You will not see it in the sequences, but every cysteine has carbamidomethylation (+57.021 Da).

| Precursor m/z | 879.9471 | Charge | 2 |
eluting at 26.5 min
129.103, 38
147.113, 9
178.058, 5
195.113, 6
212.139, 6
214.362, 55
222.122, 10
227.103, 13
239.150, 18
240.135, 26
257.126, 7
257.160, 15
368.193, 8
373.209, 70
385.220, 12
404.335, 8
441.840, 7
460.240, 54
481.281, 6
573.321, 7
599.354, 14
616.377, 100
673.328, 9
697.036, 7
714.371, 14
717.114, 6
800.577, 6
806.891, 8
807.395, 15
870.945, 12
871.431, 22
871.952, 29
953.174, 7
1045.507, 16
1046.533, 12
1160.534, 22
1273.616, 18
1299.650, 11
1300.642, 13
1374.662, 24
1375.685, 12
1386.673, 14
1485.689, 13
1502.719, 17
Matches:
1. KQQTIDEQSQISPEK (confidence 99%)
PTMs: none; Precursor mass error: +0.1 ppm; Backbone bonds with an ion: 9 of 14; Protein: 26S proteasome regulatory subunit RPN1 (RPN1, P38764); Protein positions: 8-22
Explained peaks:
  147.113 y1+
  373.209 y3+
  460.240 y4+
  573.321 y5+
  1045.507 y9+
  1160.534 y10+
  1273.616 y11+
  1374.662 y12+
  1502.719 y13+
  257.160 b2+
  385.220 b3+
  599.354 b5+
  714.371 b6+
  1299.650 b11+
  1386.673 b12+
  806.891 b14++
  129.103 y1-H2O+
  1485.689 y13-NH3+
  807.395 y14-NH3++
  239.150 b2-H2O+
  240.135 b2-NH3+
  368.193 b3-NH3+
  870.945 p-H2O++
  871.431 p-NH3++
  227.103 internal PE
  1300.642 b11+ isotope

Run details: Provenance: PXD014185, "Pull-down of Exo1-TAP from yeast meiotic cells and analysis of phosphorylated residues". Taxon: Saccharomyces cerevisiae. Sample conditions: strain: VBD2070; material: meiotic cells; genotype: ndt80 deletion, Exo1-TAP, inducible CDC5; treatment: CDC5 induction; time: 8 h 15 min in meiosis (1 h 15 min after CDC5 induction); medium: sporulation medium; extract: Exo1-TAP pull-down, excised gel band. Digested with trypsin. MS2 spectra: HCD, acquired on Q Exactive HF-X.